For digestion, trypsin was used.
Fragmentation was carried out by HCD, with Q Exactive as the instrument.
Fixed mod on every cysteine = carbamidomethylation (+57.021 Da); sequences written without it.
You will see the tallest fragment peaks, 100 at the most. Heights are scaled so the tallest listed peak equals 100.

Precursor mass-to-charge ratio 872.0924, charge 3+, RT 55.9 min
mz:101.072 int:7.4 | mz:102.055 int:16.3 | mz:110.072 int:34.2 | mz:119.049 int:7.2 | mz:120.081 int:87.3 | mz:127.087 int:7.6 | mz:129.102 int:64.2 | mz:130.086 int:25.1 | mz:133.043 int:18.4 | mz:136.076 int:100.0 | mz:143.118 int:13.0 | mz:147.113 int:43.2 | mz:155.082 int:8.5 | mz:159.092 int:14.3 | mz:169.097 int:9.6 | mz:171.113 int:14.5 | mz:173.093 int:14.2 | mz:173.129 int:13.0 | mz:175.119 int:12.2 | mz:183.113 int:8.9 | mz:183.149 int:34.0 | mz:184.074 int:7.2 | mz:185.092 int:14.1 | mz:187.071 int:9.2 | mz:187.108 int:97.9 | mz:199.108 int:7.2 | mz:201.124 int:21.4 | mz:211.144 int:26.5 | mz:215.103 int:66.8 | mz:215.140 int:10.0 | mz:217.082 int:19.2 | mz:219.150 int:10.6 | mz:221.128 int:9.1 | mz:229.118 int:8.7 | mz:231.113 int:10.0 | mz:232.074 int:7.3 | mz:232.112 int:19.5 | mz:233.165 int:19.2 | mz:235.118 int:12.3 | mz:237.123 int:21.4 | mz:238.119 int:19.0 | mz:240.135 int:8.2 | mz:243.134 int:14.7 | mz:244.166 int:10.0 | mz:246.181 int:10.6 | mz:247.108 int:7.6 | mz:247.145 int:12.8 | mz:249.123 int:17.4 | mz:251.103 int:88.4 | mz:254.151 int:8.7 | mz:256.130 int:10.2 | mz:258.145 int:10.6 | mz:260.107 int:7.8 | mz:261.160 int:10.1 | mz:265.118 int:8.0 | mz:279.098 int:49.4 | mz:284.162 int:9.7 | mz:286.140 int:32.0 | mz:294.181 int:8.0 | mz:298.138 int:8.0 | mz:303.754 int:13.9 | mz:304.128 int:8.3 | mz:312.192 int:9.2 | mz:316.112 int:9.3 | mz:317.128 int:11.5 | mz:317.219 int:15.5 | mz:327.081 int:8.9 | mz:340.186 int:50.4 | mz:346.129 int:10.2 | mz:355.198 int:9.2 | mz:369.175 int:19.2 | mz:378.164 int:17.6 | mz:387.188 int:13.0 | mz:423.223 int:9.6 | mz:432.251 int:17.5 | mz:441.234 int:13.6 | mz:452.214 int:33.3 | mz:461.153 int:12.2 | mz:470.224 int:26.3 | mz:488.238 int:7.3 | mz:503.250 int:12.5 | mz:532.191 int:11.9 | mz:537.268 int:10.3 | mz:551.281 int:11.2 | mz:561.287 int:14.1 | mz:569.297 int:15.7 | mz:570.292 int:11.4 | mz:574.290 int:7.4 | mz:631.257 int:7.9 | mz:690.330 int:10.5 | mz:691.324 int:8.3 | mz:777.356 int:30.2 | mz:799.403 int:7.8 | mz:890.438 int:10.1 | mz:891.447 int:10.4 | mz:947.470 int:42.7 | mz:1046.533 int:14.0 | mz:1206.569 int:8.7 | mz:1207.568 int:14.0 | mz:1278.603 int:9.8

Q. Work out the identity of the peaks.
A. y1 (147.113), y2 (246.181), y3 (317.219), y5 (561.287), y6 (690.330), y7 (777.356), y9 (947.470), y10 (1046.533), y11 (1206.569), b2 (215.103), b3 (286.140), b4 (387.188), b5 (488.238), y1-H2O (129.102), y1-NH3 (130.086), b4-H2O (369.175), b5-H2O (470.224), b6-H2O (569.297), a2 (187.108), a3 (258.145), int(TPL-H2O) (294.181), int(TPL) (312.192), int(EDA) (316.112), int(CVG) (317.128), int(PLE) (340.186), int(TPLE) (441.234), int(SEED) (461.153), int(PLEY) (503.250), int(PLEYA) (574.290), imm. E (102.055), imm. F (120.081), imm. C(cam) (133.043), imm. Y (136.076)

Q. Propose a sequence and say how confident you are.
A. DVATTVFTPLEYACVGLSEEDAVK, very high